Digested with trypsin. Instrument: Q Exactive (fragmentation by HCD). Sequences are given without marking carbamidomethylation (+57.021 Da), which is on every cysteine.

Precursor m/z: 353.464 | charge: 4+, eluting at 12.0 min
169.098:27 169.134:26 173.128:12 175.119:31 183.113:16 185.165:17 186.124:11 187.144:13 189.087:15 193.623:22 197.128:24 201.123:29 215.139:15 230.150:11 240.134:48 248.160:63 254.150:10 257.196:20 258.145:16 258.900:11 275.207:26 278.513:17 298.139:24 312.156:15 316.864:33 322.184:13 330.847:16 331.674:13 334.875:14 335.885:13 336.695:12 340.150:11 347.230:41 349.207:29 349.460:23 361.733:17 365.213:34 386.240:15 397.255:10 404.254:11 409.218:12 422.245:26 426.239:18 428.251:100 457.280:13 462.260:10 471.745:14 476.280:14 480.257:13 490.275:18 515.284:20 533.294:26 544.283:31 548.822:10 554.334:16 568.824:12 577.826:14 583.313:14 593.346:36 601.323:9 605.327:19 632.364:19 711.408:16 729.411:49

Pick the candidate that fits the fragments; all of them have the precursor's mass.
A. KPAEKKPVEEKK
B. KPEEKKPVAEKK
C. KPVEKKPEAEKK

A, KPAEKKPVEEKK. Matched ions (b and y): 12 for A, 6 for B and 6 for C.

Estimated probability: 99%
Fragment ions: {"y3-H2O++": 193.623, "y2-H2O": 257.196, "y4-H2O++": 258.145, "y2": 275.207, "int. PAE": 298.139, "precursor-NH3++++": 349.207, "precursor-NH3++++ isotope": 349.460, "y6++": 365.213, "y3-H2O": 386.240, "y3": 404.254, "b11+++": 422.245, "b4": 426.239, "y11+++": 428.251, "int. AEKK": 457.280, "y4-H2O": 515.284, "y4": 533.294, "y9-H2O++": 548.822, "b5": 554.334, "b10++": 568.824, "int. PVEEK": 583.313, "y10++": 593.346, "y5": 632.364, "y6-H2O": 711.408, "y6": 729.411}